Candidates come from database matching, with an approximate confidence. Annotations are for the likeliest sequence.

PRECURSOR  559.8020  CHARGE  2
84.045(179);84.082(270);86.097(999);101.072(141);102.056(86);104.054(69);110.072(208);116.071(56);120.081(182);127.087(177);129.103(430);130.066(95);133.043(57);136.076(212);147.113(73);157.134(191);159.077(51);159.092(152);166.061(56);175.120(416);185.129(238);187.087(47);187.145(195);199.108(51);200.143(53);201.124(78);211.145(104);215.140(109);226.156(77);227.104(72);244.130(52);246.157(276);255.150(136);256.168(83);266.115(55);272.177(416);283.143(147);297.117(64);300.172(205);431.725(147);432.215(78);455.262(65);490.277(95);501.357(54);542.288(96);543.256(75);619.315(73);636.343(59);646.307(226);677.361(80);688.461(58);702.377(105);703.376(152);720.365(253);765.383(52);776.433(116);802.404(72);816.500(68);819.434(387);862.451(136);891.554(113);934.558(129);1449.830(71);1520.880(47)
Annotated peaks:
- y1 +R, 175.120
- y4 +GK(carb)S, 490.277
- y5 +E, 619.315
- y6 +T, 720.365
- y7 +V, 819.434
- b2 +WL, 300.172
- y7-NH3, 802.404
- a2, 272.177
- imm. E-H2O, 84.045
- imm. L/I, 86.097
- imm. E, 102.056
- imm. W, 159.092
Assignment: WLVTEGK(carb)SR
Match probability: 0.85
Next best: none close
Formula: C49H79N15O15
Calculated mass: 1117.5880 Da
Intensity explained: 36%
Bond coverage: 5 of 8

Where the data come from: In terms of species, the sample is from Enterobacter cloacae. The sample: strain: ATCC 23355; material: cell lysate; extract: streptavidin enrichment of click-labelled proteins. The enzyme used for digestion was trypsin. The mass spectrometer used for acquisition was Q Exactive Plus. The peak lists were processed by MaxQuant, which moves fragments of known charge to their 1+ m/z.